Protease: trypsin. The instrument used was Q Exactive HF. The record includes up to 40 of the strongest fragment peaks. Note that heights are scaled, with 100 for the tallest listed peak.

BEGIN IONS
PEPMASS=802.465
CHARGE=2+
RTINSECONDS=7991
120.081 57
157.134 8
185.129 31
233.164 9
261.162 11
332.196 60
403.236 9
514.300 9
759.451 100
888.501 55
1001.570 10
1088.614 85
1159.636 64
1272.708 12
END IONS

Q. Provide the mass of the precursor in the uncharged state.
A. 1602.915 Da, found by subtracting 1.00728 from the m/z and multiplying the difference by 2.

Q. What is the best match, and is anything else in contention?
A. LAFLASLEPFLVQR, almost certain, 99%

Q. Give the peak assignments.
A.
759.451	y6
888.501	y7
1001.570	y8
1088.614	y9
1159.636	y10
1272.708	y11
185.129	b2
332.196	b3
157.134	a2
233.164	int FL-CO
261.162	int FL
403.236	int AFLA
120.081	imm F

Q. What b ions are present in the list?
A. b2 and b3.

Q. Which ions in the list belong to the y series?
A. y6, y7, y8, y9, y10 and y11.